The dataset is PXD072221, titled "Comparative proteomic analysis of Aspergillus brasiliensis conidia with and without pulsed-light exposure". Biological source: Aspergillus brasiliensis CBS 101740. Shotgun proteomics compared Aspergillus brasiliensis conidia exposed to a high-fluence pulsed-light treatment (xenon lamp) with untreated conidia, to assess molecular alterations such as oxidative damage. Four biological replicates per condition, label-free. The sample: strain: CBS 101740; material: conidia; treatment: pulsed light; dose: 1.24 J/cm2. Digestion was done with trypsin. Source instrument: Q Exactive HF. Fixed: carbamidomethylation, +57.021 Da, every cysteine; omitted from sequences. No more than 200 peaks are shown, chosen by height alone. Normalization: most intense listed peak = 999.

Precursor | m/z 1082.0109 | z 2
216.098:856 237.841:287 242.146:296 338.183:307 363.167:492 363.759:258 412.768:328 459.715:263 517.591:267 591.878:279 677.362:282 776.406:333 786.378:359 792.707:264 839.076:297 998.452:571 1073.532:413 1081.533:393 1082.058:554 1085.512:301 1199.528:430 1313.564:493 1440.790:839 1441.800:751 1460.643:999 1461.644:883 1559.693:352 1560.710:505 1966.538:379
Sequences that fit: {"SQFLQVFNNSPDETAFYR": 0.99}
Molecular formula: C98H139N25O31 | Error: +0.2 ppm | Bond coverage: 9 of 17 | Protein: Protein transport protein SEC23 (ASPBRDRAFT_118387, A0A1L9UTT4) | Measured neutral mass: 2162.007 Da | Residues whose order the peaks leave open: S1-Q2, L4-Q5, N9-S10, P11-D12, E13-F16, Y17-R18
Peak identities: 216.098 = b2 | 338.183 = y2 | 363.167 = b3 | 786.378 = y6 | 998.452 = y8 | 1199.528 = y10 | 1313.564 = y11 | 1460.643 = y12 | 1461.644 = y12 M+1 | 1559.693 = y13